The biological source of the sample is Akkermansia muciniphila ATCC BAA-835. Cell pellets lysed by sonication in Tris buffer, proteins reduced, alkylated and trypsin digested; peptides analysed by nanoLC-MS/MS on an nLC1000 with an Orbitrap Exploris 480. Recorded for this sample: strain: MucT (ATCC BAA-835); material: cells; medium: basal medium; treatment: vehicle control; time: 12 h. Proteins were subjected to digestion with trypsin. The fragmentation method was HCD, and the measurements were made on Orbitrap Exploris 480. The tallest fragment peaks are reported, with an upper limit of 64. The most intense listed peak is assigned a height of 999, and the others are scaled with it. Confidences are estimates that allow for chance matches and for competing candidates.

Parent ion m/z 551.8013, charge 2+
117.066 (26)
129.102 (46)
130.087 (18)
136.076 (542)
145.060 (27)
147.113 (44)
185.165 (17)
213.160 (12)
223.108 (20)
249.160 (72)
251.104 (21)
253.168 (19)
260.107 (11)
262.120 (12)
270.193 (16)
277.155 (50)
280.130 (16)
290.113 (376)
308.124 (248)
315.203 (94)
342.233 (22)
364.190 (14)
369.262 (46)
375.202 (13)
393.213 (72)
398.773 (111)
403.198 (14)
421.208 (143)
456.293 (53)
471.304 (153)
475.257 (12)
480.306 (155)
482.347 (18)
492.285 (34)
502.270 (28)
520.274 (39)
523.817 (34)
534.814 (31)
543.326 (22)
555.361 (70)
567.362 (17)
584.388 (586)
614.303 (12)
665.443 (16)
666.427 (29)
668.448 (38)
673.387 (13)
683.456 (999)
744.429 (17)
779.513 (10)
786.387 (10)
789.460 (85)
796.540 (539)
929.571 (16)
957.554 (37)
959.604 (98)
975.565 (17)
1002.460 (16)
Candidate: GVCVATSIQPK
Est. probability: 0.90
PTMs: none | Mass error: +2.6 ppm | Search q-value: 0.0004 | From protein: Uncharacterized protein (Amuc_0964, B2UQR1) | Location: 133-143 | Observed mass: 1101.588 Da
Labelled peaks: a_2 129.102 | y_1-NH3 130.087 | y_1 147.113 | b_3 260.107 | y_6 673.387 | y_7 744.429
Further peaks fit a co-eluting peptide: GSYLVIRPAK, charge 2, m/z 552.33; its peaks: b_2 145.060 | b_3 308.124 | y_3 315.203 | b_4 421.208 | y_4 471.304 | b_5 520.274 | y_5 584.388 | y_6 683.456 | b_7 789.460 | y_7 796.540 | b_9 957.554 | y_8 959.604